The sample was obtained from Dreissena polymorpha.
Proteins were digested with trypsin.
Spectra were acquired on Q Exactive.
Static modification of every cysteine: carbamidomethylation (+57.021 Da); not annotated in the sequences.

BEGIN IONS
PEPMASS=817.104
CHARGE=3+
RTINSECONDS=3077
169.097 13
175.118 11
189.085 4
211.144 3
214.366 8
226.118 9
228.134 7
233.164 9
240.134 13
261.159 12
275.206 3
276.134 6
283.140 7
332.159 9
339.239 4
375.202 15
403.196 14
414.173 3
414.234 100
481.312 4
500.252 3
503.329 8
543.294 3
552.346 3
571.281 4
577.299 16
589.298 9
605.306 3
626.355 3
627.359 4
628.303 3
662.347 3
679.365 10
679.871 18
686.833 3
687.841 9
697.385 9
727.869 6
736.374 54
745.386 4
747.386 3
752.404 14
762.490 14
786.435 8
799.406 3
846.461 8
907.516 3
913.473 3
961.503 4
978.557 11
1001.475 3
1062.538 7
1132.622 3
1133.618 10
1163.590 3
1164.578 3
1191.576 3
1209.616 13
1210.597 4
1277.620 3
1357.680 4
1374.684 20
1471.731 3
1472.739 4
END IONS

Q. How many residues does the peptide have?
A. Length: 23 residues.

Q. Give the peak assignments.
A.
175.118	y1 +R
503.329	y4 +SIK
747.386	y6 +ED
846.461	y7 +V
961.503	y8 +D
1062.538	y9 +T
1163.590	y10 +T
1277.620	y11 +N
1374.684	y12 +P
687.841	y12^2
1471.731	y13 +P
736.374	y13^2
626.355	b6
697.385	b7 +A
907.516	b9 +PI
978.557	b10 +A
1357.680	y12-17
727.869	y13-17^2
679.365	b7-18
189.085	a2
240.134	internal AAP
339.239	internal PLK
481.312	internal PLKAA
1472.739	y13 isotope

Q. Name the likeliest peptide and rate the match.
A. {"SEPLKAAPIAPPNTTDVEDSIKR": "almost certain, 99%"}

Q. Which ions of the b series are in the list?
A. b6, b7, b9 and b10.